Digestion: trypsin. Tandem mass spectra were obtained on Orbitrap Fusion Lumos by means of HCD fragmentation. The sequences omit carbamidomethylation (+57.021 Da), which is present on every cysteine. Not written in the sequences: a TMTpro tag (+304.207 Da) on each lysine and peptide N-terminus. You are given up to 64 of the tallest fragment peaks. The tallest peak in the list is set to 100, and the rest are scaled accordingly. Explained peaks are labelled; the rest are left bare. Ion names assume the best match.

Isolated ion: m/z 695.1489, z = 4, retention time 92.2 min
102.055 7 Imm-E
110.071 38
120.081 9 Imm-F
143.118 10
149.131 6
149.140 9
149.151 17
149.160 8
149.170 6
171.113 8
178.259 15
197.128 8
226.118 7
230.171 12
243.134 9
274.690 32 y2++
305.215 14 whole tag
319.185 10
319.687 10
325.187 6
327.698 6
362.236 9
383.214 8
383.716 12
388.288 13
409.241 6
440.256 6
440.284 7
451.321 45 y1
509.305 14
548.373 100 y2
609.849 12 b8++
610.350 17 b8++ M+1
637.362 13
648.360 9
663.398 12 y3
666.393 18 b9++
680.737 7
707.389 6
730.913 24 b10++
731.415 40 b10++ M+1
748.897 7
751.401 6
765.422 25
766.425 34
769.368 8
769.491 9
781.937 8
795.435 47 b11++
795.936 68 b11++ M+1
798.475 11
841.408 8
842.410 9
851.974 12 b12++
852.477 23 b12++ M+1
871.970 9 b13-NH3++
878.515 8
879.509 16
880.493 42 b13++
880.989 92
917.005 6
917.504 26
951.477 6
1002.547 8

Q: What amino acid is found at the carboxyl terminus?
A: K = lysine.

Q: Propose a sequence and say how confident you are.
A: {"RPFTQNLGLEELGIELDPK": "99%"}

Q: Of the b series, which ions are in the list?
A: b8, b9, b10, b11, b12 and b13.

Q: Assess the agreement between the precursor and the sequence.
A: theoretical_mz=695.1478; error=+1.6 ppm.

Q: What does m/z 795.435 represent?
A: Peak at m/z 795.435, assigned b11++: the first 11 residues (RPFTQNLGLEE), charge 2+.